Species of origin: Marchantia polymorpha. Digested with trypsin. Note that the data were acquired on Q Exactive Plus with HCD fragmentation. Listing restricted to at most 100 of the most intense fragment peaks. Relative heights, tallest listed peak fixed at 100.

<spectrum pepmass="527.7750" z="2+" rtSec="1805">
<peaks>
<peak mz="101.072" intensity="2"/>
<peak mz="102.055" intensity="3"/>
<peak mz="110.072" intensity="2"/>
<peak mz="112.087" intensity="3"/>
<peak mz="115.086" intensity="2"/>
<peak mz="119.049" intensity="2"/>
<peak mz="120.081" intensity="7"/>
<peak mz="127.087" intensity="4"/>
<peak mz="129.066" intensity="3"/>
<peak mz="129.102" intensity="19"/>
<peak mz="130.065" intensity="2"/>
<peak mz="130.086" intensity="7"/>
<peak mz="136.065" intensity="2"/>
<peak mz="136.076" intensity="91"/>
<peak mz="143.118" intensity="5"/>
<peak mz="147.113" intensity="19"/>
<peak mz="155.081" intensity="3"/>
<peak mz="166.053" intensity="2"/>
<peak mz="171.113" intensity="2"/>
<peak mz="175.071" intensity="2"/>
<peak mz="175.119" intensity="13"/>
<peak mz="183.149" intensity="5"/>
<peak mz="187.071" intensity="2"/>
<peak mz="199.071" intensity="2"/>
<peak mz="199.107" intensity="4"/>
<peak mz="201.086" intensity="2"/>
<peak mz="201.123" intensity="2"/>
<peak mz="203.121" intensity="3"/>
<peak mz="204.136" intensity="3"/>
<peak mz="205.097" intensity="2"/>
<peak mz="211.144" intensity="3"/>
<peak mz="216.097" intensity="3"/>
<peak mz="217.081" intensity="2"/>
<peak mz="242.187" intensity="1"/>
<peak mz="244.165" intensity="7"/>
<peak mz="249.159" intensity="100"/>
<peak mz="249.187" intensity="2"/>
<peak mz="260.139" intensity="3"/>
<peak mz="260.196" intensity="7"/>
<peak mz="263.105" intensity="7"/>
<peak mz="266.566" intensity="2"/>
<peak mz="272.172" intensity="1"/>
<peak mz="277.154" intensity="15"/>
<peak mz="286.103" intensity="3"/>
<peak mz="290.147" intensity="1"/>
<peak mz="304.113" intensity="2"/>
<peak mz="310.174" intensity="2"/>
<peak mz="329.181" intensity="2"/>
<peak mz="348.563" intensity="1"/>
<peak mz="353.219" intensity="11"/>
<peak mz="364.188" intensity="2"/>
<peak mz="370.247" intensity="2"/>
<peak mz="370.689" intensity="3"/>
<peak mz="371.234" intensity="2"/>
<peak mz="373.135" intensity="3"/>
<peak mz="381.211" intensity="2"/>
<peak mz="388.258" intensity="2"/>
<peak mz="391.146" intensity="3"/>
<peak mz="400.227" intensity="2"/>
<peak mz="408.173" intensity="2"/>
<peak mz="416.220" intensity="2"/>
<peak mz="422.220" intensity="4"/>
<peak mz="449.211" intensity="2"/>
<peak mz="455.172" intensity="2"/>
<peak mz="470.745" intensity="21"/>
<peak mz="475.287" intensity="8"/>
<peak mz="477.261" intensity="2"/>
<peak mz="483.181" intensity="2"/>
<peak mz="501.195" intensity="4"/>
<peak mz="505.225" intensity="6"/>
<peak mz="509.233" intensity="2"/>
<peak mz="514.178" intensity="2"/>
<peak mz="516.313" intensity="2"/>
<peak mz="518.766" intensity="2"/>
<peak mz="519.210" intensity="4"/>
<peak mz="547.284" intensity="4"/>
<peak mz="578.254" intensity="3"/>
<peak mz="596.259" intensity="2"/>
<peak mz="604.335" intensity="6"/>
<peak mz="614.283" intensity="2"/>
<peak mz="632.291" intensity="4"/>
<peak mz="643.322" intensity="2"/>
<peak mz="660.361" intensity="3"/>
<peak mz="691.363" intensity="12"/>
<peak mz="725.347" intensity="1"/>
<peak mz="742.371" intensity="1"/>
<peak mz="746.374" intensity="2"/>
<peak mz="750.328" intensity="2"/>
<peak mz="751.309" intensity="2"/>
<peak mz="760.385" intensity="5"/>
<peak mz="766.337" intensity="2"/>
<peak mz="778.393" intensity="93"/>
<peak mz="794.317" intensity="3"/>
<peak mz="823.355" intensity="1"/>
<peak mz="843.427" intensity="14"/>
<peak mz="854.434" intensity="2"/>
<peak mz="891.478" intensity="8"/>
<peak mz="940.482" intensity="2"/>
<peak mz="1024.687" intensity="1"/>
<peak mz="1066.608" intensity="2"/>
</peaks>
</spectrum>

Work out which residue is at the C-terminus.
Residue: lysine (K).

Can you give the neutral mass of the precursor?
1053.535 Da, where the mass equals 2 times (m/z − 1.00728).

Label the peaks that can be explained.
{"147.113": "y1", "260.196": "y2", "388.258": "y3", "604.335": "y5", "691.363": "y6", "778.393": "y7", "277.154": "b2", "364.188": "b3", "129.102": "y1-18", "130.086": "y1-17", "242.187": "y2-18", "370.247": "y3-18", "371.234": "y3-17", "760.385": "y7-18", "249.159": "a2", "518.766": "precursor-18^2", "175.071": "internal SS", "199.071": "internal SE-18", "217.081": "internal SE", "286.103": "internal SSE-18", "304.113": "internal SSE", "391.146": "internal SSSE", "101.072": "imm(Q)", "102.055": "imm(E)", "136.076": "imm(Y)"}

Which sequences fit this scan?
IYSSSEQIK
Posterior probability: 0.98